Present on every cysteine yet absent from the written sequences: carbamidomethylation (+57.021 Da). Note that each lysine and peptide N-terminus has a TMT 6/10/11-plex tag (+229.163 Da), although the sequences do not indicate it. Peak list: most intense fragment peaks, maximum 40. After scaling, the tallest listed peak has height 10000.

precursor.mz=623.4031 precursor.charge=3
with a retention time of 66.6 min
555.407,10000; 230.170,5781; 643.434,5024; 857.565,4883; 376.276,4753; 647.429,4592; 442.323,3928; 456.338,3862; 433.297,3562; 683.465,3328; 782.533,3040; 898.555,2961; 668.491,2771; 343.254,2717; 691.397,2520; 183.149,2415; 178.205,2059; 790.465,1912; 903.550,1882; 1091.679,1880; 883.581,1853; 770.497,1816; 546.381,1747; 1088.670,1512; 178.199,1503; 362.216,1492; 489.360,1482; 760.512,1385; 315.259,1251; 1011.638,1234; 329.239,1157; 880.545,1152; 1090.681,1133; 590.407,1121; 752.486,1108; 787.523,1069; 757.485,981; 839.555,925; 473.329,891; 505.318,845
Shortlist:
1) VIIQSQLPIGTLK	0.99
Modifications: only the fixed ones
Formula: C81[13C]8H156N18[15N]2O22
Precursor mass error: -2.0 ppm
Explained intensity: 53%
Measured neutral mass: 1867.187 Da
Peak identities:
| m/z | ion |
|---|---|
| 230.170 | tag ion |
| 329.239 | b1 |
| 376.276 | y1 |
| 442.323 | b2 |
| 489.360 | y2 |
| 555.407 | b3 |
| 590.407 | y3 |
| 647.429 | y4 |
| 683.465 | b4 |
| 752.486 | b5-H2O |
| 760.512 | y5 |
| 770.497 | b5 |
| 839.555 | y6-H2O |
| 857.565 | y6 |
| 880.545 | b6-H2O |
| 898.555 | b6 |
| 1011.638 | b7 |
| 1090.681 | b8-H2O |

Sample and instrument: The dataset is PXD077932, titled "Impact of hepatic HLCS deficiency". Species sampled: Mus musculus. The sample: run type: fraction series; material: liver; genotype: Hlcs floxed; time: 24 h fasted; tmt mix: eGFP-injected control and iCre-injected Hlcs liver knockout; fraction: 24. Digestion was done with trypsin. The instrument in this experiment was Orbitrap Fusion Lumos; ions were fragmented by HCD.